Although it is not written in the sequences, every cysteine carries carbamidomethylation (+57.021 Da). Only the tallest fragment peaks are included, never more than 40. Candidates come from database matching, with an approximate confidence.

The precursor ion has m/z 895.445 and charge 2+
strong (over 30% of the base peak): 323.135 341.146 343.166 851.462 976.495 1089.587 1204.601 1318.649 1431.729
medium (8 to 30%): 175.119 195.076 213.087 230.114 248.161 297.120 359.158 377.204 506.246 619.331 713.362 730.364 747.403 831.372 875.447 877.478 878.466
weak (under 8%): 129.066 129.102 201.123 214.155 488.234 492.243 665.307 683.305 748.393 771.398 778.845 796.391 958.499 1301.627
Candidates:
1. ETQINDLTQQIEETK (high)
PTMs: none | Chemical formula: C74H124N20O31 | Share of listed intensity explained: 66%
Peak identities:
- 129.102: y1-H2O
- 213.087: b2-H2O
- 230.114: int(TQ)
- 248.161: y2
- 341.146: b3-H2O
- 359.158: b3
- 377.204: y3
- 488.234: y4-H2O
- 506.246: y4
- 619.331: y5
- 683.305: b6-H2O
- 730.364: y6-NH3
- 771.398: y13-H2O²⁺
- 796.391: b7-H2O
- 875.447: y7
- 976.495: y8
- 1089.587: y9
- 1204.601: y10
- 1301.627: y11-NH3
- 1318.649: y11
- 1431.729: y12

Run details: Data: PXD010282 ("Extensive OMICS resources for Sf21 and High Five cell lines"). Species in the dataset: Spodoptera frugiperda and Trichoplusia ni. Experimental condition: strain: High Five; material: cells; extract: tryptic peptides, high pH reversed-phase prefractionated; method: MaxQuant Andromeda peak list, HCD FTMS. Digestion enzyme: trypsin. The software merged each recognised isotope cluster into one peak at charge 1.